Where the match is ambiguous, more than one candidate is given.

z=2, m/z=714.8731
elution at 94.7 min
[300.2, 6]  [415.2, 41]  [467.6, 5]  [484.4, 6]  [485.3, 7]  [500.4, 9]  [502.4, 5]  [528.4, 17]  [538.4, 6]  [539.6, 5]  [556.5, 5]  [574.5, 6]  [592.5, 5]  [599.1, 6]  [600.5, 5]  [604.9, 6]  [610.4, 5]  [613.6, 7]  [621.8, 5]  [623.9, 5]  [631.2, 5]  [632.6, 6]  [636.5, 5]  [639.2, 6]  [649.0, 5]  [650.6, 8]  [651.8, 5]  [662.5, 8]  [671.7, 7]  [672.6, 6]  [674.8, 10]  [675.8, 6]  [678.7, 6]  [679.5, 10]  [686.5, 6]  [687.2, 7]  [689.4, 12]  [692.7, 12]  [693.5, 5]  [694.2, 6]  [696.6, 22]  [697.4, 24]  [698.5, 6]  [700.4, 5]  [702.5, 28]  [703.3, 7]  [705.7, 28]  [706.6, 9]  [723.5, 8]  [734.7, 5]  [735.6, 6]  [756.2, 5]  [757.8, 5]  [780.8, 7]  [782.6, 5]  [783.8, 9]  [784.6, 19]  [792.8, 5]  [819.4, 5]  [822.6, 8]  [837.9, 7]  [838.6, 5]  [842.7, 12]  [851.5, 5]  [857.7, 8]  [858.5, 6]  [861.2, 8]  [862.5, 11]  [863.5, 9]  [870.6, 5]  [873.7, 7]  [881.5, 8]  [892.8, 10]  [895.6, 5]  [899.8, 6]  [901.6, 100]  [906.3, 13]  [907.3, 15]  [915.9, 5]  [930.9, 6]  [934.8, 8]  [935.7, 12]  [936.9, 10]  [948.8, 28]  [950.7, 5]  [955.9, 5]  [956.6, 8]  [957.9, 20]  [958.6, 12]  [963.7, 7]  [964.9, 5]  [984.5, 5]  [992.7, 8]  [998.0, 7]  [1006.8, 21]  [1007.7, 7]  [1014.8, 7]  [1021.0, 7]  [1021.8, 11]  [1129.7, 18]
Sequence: [Carbamidomethyl]-IEDIPDPVFAQK - low, 55% or IE[Carbamidomethyl]DIPDPVFAQK - very low, 5%
Precursor neutral mass: 1427.732 Da
What each peak is (best match): 592.5 y5, 689.4 y6, 901.6 y8, 1129.7 y10, 300.2 b2, 415.2 b3, 528.4 b4, 819.4 b7-H2O, 500.4 a4

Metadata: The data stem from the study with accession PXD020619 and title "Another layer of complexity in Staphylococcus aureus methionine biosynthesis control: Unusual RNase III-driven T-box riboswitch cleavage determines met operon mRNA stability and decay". Source organism: Staphylococcus aureus subsp. aureus str. Newman. Conditions of this sample: strain: Newman; material: cells; medium: chemically defined medium without methionine; treatment: methionine addition after methionine deprivation; dose: 10 mM methionine; time: 240 min after methionine addition; method: Orbitrap Elite, label-free. Proteins were subjected to digestion with trypsin. Tandem mass spectra were obtained by CID. MS2 resolution: low (0.5 m/z tolerance).